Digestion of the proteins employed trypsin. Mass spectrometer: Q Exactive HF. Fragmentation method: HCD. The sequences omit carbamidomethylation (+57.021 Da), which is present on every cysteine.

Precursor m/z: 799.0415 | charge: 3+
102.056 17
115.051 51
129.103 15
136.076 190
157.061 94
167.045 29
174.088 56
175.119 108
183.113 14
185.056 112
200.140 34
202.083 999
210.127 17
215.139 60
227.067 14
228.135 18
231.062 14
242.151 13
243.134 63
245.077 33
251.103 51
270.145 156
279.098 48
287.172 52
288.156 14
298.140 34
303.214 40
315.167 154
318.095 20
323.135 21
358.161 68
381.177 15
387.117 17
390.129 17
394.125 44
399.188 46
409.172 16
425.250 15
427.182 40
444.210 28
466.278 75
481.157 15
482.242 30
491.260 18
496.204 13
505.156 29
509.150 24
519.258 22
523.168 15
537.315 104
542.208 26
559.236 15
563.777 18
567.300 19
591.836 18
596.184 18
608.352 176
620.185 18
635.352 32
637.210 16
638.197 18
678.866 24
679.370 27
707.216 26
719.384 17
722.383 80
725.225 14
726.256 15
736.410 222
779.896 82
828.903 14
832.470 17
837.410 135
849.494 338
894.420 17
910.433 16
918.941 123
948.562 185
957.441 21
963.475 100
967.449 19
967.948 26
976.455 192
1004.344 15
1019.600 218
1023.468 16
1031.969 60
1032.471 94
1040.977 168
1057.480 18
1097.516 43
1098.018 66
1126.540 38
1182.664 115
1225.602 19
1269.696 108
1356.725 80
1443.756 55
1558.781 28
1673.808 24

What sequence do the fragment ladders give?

Precursor record: m/z 799.0415 | charge 3+ | neutral mass 2394.103 Da.

Reading from the C-terminal end, the y series starts at water plus a proton (19.018):
y1 175.119: +156.101 = R
y2 303.214: +128.095 = K
y3 466.278: +163.064 = Y
y4 537.315: +71.037 = A
y5 608.352: +71.037 = A
y6 736.410: +128.058 = Q
y7 849.494: +113.084 = L/I
y8 948.562: +99.068 = V
y9 1019.600: +71.038 = A
y10 1182.664: +163.064 = Y
y11 1269.696: +87.032 = S
y12 1356.725: +87.029 = S
y13 1443.756: +87.031 = S
y14 1558.781: +115.025 = D
y15 1673.808: +115.027 = D
Beyond the last y ion, up to the whole peptide (MH+): 721.30 = residues left unassigned

b ions read from the N-terminal end; the starting point is a proton (1.007):
b2 202.083: +201.076 = a mass that would fit N + S
b3 315.167: +113.084 = L/I
b4 444.210: +129.043 = E
b5 559.236: +115.026 = D

Given the precursor mass, the b ion at 559.236 and the y ion at 1673.808 break bonds that are 163.07 apart: Y

Putting the steps together: <gap 201.076>LEDYDDSSSYAVLQAAYKR. This is not a full sequence. I and L are not distinguished.

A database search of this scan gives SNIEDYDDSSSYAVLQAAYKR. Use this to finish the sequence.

SN accounts for the 201.076 gap (calc. 201.075).
Whole peptide: calculated 2394.098 Da, measured 2394.103.

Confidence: confident, 99%
Assignments: 202.083: b2; 849.494: y7; 736.410: y6; 1019.600: y9; 976.455: y17 2+; 136.076: imm. Y; 948.562: y8; 608.352: y5; 1040.977: y18 2+; 315.167: b3; 837.410: y15 2+; 918.941: y16 2+; 1182.664: y10; 185.056: b2-NH3; 175.119: y1; 1269.696: y11; 537.315: y4; 1032.471: y18-NH3 2+; 779.896: y14 2+; 722.383: y13 2+; 1356.725: y12; 466.278: y3; 358.161: internal-IED; 1098.018: y19 2+ 13C; 243.134: internal-IE; 215.139: internal-IE-CO; 1031.969: y18-H2O 2+; 174.088: a2; 1443.756: y13; 287.172: a3; 251.103: internal-SY; 279.098: internal-DY; 394.125: internal-DYD; 1097.516: y19 2+; 427.182: b4-NH3; 303.214: y2; 200.140: internal-NI-CO; 298.140: b3-NH3; 245.077: internal-ED; 635.352: y11 2+; 1558.781: y14; 444.210: b4; 679.370: y12 2+ 13C; 542.208: b5-NH3; 967.948: y17-NH3 2+; 509.150: internal-DYDD; 678.866: y12 2+; 1673.808: y15; 318.095: internal-DDS; 967.449: y17-H2O 2+; 228.135: internal-NI; 591.836: y10 2+; 102.056: imm. E; 719.384: y6-NH3; 832.470: y7-NH3; 910.433: y16-NH3 2+; 409.172: internal-SSYA; 559.236: b5; 523.168: internal-EDYD; 481.157: internal-YDDS; 425.250: y7 2+; 227.067: internal-ED-H2O; 231.062: internal-DD; 828.903: y15-NH3 2+; 242.151: internal-LQ